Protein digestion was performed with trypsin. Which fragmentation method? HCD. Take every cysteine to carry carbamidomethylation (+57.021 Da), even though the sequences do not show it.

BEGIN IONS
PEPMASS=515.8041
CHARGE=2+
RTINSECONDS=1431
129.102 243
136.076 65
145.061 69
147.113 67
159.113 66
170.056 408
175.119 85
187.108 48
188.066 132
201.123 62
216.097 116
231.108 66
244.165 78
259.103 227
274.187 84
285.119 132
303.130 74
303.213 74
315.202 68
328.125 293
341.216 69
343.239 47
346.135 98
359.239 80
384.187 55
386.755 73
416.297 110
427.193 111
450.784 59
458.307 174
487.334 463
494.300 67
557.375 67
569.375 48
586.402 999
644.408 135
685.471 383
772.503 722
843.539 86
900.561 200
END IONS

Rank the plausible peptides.
[+43.0058]-SGASVVAIRK (0.99)

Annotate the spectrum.
* 129.102 = y1-H2O
* 147.113 = y1
* 159.113 = internal SV-CO
* 170.056 = b2-H2O
* 187.108 = internal SV
* 188.066 = b2
* 216.097 = internal GAS
* 231.108 = a3
* 259.103 = b3
* 303.213 = y2
* 328.125 = b4-H2O
* 343.239 = y6²⁺
* 346.135 = b4
* 386.755 = y7²⁺
* 416.297 = y3
* 427.193 = b5-H2O
* 450.784 = y9²⁺
* 487.334 = y4
* 569.375 = y5-NH3
* 586.402 = y5
* 685.471 = y6
* 772.503 = y7
* 843.539 = y8
* 900.561 = y9